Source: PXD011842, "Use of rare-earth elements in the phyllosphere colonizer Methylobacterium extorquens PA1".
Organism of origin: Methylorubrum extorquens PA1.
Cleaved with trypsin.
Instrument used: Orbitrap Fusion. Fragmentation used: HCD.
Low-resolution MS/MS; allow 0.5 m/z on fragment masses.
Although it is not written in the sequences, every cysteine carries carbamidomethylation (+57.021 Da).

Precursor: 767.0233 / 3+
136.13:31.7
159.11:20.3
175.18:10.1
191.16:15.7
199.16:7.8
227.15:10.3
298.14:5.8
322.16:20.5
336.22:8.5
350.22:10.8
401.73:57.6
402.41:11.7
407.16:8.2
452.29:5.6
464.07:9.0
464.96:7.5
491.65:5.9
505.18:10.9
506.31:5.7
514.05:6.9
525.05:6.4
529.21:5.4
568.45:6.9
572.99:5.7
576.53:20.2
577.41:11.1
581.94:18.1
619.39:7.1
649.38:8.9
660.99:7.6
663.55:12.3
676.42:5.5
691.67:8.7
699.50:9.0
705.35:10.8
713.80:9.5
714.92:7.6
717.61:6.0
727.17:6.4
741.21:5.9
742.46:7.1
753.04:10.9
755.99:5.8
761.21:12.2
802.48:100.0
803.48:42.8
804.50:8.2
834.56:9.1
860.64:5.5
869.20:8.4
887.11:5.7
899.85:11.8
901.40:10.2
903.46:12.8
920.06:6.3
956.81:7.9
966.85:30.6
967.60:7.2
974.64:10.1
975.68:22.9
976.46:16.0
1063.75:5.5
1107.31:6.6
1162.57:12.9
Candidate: YWNVDRQEAYATPEAAMQR
Probability correct: 0.99
Mods: none
Explained intensity: 53%
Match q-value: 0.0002
Protein match: DUF2093 domain-containing protein (BK022_27295, Q8VMU8)
Residues: 48-66
Precursor neutral mass: 2298.048 Da
Assigned peaks:
mz,ion
802.48,y7
401.73,y7(2+)
803.48,y7+i
136.13,Y immonium
975.68,y17(2+)
322.16,a2
159.11,W immonium
581.94,b9(2+)
1162.57,b9
903.46,y8
663.55,b10(2+)
761.21,parent-18(3+)
505.18,y4
350.22,b2
705.35,y6
175.18,y1
974.64,y9
834.56,b6
869.20,y15(2+)
452.29,y8(2+)